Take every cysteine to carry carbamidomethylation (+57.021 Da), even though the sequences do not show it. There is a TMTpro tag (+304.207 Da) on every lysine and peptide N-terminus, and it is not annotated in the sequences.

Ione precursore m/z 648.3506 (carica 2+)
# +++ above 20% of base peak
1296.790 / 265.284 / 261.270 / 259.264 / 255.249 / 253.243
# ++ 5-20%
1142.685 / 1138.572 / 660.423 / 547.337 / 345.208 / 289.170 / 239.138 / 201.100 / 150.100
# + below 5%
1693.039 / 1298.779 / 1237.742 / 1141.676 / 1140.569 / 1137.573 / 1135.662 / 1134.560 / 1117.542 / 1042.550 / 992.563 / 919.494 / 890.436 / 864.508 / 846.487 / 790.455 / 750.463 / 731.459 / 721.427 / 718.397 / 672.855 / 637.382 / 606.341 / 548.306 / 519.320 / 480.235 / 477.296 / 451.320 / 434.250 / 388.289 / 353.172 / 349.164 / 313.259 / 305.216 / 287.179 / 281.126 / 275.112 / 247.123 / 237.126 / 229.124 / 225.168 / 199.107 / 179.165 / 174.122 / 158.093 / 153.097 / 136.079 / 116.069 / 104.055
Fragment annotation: 104.055 = Imm-M; 158.093 = y_1-NH3; 477.296 = b_2; 606.341 = b_3; 790.455 = b_5; 890.436 = y_8; 919.494 = b_6
Sequence: TAELAEAMR 60%
Observed mass: 1294.687 Da

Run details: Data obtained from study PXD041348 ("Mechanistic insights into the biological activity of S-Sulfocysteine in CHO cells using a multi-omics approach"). The analysed material came from Cricetulus griseus. Conditions of this sample: run type: fraction series; strain: CHO-K1 GS; material: cells; extract: tryptic peptides, high pH reversed-phase fraction; fraction: fraction 2. The sample was digested using trypsin. The instrument was timsTOF Pro.